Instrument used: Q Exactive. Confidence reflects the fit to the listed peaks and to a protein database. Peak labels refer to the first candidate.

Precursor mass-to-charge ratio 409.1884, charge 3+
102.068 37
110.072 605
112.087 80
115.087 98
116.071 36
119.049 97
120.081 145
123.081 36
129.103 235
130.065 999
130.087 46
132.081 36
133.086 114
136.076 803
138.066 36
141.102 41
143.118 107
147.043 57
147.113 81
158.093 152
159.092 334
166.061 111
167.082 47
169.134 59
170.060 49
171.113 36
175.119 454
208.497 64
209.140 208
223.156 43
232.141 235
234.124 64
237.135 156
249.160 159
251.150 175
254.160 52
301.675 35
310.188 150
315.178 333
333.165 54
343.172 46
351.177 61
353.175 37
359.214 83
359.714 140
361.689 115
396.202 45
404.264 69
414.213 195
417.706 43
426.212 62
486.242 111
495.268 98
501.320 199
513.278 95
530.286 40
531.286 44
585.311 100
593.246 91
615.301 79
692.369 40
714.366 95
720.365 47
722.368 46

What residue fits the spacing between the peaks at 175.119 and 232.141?
The gap comes to 57.022. The residue that fits is glycine (G), residue mass 57.021.

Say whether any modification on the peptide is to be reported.
Yes, list phosphorylation on T7.

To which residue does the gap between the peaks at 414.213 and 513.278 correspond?
Spacing 99.065 -> valine (V), residue mass 99.068.

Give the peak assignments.
110.07 immonium H, 112.09 immonium R-NH3, 136.08 immonium Y, 158.09 y1-NH3, 159.09 immonium W, 175.12 y1, 209.14 int. HV-CO, 223.16 int. IH-CO, 232.14 y2, 237.14 int. HV, 249.16 a2, 251.15 int. IH, 315.18 y3-H3PO4, 351.18 int. HVN, 396.20 b3-H2O, 414.21 b3, 426.21 y7-H3PO4++, 495.27 b4-H2O, 513.28 b4, 615.30 y5-H3PO4, 714.37 y6-H3PO4

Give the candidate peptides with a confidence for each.
YIHVNWT[Phospho]GR 99%

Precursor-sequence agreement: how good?
The deviation from the calculated m/z of 409.1886 is -0.6 ppm.

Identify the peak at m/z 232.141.
The m/z 232.141 peak is y2, meaning the last 2 residues (GR), charge 1+.

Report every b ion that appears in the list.
b3 and b4.